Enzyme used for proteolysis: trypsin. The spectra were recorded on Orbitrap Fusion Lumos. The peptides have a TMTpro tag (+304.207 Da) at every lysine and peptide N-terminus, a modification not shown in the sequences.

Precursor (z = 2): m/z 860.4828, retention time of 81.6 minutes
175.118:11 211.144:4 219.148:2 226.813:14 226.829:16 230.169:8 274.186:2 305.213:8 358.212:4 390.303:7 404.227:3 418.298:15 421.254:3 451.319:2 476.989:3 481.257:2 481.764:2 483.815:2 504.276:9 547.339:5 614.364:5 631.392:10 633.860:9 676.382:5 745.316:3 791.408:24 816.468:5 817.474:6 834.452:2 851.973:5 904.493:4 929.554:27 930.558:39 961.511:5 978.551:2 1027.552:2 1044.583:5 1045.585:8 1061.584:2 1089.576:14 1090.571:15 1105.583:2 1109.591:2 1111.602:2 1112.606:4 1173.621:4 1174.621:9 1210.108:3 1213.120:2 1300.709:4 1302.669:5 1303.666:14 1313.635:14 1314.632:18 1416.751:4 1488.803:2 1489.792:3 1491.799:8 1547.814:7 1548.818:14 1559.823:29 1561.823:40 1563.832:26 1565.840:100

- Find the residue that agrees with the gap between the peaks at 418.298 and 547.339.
  They sit 129.041 apart, and that matches glutamate (E) (residue mass 129.043).

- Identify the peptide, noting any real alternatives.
  LEEDLGQPLFVR - 0.99

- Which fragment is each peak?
  y1 at 175.118, y2 at 274.186, cleaved tag at 305.213, int. PLF at 358.212, a1 at 390.303, y3-NH3 at 404.227, b1 at 418.298, y3 at 421.254, b2 at 547.339, y5-NH3 at 614.364, y5 at 631.392, b3 at 676.382, b4 at 791.408, y7 at 816.468, p-NH3²⁺ at 851.973, b5 at 904.493, y8 at 929.554, b6 at 961.511, y9-NH3 at 1027.552, y9 at 1044.583, b7 at 1089.576, b7 13C at 1090.571, y10 at 1173.621, y11 at 1302.669

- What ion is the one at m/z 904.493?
  You are looking at b5 at m/z 904.493, which corresponds to the first 5 residues (LEEDL), charge 1+.

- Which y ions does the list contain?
  y1, y2, y3, y5, y7, y8, y9, y10 and y11.

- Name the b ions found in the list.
  b1, b2, b3, b4, b5, b6 and b7.